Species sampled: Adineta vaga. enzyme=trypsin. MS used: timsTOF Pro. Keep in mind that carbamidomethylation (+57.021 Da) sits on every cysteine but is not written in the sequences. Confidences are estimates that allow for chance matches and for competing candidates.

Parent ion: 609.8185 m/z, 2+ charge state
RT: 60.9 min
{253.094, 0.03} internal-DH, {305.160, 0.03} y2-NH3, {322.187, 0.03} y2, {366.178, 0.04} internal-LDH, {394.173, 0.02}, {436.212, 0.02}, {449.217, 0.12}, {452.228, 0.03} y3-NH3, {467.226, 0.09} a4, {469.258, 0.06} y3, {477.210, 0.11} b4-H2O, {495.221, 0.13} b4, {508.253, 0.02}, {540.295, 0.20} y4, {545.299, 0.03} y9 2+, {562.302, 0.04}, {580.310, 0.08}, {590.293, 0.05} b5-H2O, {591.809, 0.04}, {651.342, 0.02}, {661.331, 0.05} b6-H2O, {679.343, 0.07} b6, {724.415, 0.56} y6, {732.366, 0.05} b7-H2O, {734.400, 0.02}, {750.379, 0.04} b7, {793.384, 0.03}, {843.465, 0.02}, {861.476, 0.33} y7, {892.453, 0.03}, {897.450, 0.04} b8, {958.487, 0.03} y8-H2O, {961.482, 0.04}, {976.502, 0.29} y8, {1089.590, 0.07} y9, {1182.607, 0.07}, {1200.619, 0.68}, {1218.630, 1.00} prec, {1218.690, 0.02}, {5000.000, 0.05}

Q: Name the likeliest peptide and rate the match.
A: ELDHLAAFFR
Conf.: 99%